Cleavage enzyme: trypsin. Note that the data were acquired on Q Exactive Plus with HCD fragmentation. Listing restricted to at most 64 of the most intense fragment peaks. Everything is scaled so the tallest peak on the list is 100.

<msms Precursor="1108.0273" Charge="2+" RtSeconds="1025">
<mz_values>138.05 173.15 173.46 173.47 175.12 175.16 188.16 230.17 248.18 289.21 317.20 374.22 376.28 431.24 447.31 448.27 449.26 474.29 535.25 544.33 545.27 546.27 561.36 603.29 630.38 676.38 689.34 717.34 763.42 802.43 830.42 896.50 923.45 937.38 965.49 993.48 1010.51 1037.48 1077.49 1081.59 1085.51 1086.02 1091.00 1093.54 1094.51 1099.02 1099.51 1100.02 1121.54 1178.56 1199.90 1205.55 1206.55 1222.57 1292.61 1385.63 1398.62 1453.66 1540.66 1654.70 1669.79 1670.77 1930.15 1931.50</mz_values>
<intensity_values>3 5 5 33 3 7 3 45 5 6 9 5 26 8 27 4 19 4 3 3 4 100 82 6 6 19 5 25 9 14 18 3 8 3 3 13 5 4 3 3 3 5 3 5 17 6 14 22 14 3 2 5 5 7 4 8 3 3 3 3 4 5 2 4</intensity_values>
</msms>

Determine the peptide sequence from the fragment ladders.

For the precursor at m/z 1108.0273 in charge state 2+, the neutral mass is 2214.040 Da.

The y series goes from the C-terminus, and its starting value is water plus a proton (19.018):
y1 376.28: +357.26 = K(+229.16)
y2 447.31: +71.03 = A
y3 561.36: +114.05 = N
y4 676.38: +115.02 = tentatively D
y5 763.42: +87.04 = S
y6 923.45: +160.03 = C(+57.02)
y7 1037.48: +114.03 = N
y8 1094.51: +57.03 = G
y9 1222.57: +128.06 = Q
y10 1385.63: +163.06 = Y
y(n) 1669.79: +284.16 = maybe Q + R; order not shown
Whole peptide (MH+) minus the last y ion: 545.26 = an open gap

b fragments, read from the N-terminus, starting with one proton (1.007):
b1 317.20: +316.19 = S with the terminal +229.16
b2 374.22: +57.02 = G
b3 431.24: +57.02 = G
b4 546.27: +115.03 = tentatively D
b5 603.29: +57.02 = G
b6 717.34: +114.05 = N
b7 830.42: +113.08 = L/I
b8 993.48: +163.06 = Y
b9 1121.54: +128.06 = Q
b10 1178.56: +57.02 = G
b11 1292.61: +114.05 = N
b(n) 1654.70: +362.09 = an open gap
Last b ion to MH+ minus water: 542.34 = an open gap

These singly charged ions give only part of the sequence: (+229.16)-SGG{115.03}GNLYQGNC(+57.02)S{115.02}NAK(+229.16). I and L are not distinguished.

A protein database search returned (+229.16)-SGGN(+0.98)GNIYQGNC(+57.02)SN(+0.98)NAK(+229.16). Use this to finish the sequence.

115.03 = N(+0.98) (calculated 115.027)
115.02 = N(+0.98) (calculated 115.027)
Total: 2214.038 Da calculated, 2214.040 Da from the precursor.

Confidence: 0.99
Ion assignments:
mz,ion
230.17,whole tag
289.21,a1
317.20,b1
374.22,b2
376.28,y1
431.24,b3
447.31,y2
544.33,y3-NH3
546.27,b4
561.36,y3
603.29,b5
676.38,y4
689.34,a6
717.34,b6
763.42,y5
802.43,a7
830.42,b7
923.45,y6
965.49,a8
993.48,b8
1037.48,y7
1077.49,y8-NH3
1094.51,y8
1099.02,precursor-H2O++
1099.51,precursor-NH3++
1100.02,precursor-NH3++ isotope
1121.54,b9
1178.56,b10
1205.55,y9-NH3
1206.55,y9-NH3 isotope
1222.57,y9
1292.61,b11
1385.63,y10
1654.70,b14
1669.79,y13